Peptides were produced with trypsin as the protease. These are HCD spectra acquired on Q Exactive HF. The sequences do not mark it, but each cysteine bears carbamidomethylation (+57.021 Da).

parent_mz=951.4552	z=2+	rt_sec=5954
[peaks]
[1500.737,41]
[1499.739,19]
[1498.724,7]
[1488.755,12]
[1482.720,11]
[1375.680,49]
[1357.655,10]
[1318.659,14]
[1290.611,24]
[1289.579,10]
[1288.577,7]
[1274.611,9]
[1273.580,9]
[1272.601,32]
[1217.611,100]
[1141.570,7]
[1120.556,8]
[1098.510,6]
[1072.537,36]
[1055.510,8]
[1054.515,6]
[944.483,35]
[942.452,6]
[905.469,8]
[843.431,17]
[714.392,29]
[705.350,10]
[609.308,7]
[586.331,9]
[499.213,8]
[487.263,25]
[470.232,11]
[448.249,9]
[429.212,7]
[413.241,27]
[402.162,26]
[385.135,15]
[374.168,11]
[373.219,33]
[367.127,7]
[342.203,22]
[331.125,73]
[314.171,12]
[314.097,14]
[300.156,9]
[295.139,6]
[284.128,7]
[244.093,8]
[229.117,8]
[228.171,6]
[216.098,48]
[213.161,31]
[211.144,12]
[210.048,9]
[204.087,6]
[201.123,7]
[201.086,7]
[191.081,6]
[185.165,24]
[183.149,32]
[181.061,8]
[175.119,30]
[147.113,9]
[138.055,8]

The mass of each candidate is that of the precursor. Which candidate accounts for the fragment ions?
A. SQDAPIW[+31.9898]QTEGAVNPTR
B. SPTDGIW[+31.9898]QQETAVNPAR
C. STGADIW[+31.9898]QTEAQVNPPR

A fits best.

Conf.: probable, 90%
Fragment annotation: y1 at 175.119, int(PI-CO) at 183.149, int(PI) at 211.144, b2 at 216.098, int(QD) at 244.093, b3-NH3 at 314.097, b3 at 331.125, y3 at 373.219, a4 at 374.168, b4-NH3 at 385.135, b4 at 402.162, int(PIW[+31.9898]) at 429.212, y4-NH3 at 470.232, y4 at 487.263, b5 at 499.213, y5 at 586.331, y7 at 714.392, y8 at 843.431, parent-H2O^2+ at 942.452, y9 at 944.483, y10-NH3 at 1055.510, y10 at 1072.537, y11-H2O at 1272.601, y11-NH3 at 1273.580, y11 at 1290.611, y13-H2O at 1482.720, y13 at 1500.737